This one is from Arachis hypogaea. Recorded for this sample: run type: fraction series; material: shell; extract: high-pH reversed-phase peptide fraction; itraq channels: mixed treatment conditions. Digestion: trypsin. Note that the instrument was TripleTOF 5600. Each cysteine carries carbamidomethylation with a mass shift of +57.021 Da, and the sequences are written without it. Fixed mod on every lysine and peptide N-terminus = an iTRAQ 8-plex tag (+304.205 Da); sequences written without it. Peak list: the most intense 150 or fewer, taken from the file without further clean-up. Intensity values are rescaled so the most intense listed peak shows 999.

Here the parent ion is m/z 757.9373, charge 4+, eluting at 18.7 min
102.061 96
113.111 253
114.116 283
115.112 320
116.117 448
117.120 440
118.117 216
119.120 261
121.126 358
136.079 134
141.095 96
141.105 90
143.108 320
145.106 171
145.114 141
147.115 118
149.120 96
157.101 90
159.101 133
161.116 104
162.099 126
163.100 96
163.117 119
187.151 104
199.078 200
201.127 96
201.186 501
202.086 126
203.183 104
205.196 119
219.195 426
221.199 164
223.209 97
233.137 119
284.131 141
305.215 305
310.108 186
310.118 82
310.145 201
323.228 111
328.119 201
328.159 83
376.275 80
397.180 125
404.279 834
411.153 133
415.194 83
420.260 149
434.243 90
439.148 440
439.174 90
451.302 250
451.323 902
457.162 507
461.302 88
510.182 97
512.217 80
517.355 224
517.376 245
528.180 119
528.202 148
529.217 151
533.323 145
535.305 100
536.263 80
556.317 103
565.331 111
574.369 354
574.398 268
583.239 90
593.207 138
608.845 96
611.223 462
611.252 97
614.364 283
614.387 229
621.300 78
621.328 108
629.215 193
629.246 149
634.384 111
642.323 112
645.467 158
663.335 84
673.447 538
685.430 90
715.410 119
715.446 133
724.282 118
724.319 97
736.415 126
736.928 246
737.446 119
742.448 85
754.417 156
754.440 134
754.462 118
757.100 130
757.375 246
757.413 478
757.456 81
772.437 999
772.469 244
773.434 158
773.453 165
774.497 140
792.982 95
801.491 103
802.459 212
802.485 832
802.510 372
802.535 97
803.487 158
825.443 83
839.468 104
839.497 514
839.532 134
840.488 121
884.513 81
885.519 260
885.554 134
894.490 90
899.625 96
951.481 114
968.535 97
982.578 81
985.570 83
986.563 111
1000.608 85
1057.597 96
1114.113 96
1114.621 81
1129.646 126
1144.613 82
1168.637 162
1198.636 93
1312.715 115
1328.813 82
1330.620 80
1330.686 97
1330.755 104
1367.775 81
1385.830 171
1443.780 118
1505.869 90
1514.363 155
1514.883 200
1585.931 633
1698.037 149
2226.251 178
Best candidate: VIGVEPTESNILSGGKPGPHK, probability 90%
Elemental formula: C114[13C]21H226N35[15N]3O39 | Share of listed intensity explained: 29% | Observed mass: 3027.720 Da | Residues whose order the peaks leave open: G3-V4, P6-T7, S9-N10, G15-K16, P19-H20
Fragment assignments:
113.111	tag reporter
114.116	tag reporter
115.112	tag reporter
116.117	tag reporter
117.120	tag reporter
118.117	tag reporter
119.120	tag reporter
404.279	b1
420.260	y5++
451.323	y1
517.355	b2
673.447	b4
685.430	y3
736.928	y9++
742.448	y4
774.497	a5
802.510	b5
839.497	y5
982.578	b7-H2O
1000.608	b7
1114.113	y16++
1114.621	y16++ 13C
1129.646	b8
1198.636	b9-H2O
1312.715	b10-H2O
1328.813	y7
1330.686	b10
1385.830	y8
1443.780	b11
1585.931	y10